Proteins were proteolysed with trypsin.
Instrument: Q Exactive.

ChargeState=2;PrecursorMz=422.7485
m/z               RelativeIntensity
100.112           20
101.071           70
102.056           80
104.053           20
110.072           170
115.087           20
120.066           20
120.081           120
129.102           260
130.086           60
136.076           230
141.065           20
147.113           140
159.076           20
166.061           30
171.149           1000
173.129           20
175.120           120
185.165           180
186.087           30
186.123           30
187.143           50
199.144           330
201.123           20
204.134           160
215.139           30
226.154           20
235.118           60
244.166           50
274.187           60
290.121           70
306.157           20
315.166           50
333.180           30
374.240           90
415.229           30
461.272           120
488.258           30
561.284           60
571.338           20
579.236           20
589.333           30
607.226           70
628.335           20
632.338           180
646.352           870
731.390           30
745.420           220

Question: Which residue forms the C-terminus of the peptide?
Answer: Residue: lysine (K).

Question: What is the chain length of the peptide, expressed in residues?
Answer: 9 residues.

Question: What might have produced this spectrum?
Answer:
1. VVGQSGLGK [99%]

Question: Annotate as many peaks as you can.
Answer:
- 147.113: y1
- 204.134: y2
- 374.240: y4
- 461.272: y5
- 589.333: y6
- 646.352: y7
- 745.420: y8
- 199.144: b2
- 129.102: y1-H2O
- 130.086: y1-NH3
- 186.123: y2-H2O
- 628.335: y7-H2O
- 315.166: y7-NH3^2+
- 171.149: a2
- 186.087: int(GQ)
- 101.071: imm. Q

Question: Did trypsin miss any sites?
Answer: Missed sites: 0.

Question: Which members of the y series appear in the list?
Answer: y1, y2, y4, y5, y6, y7 and y8.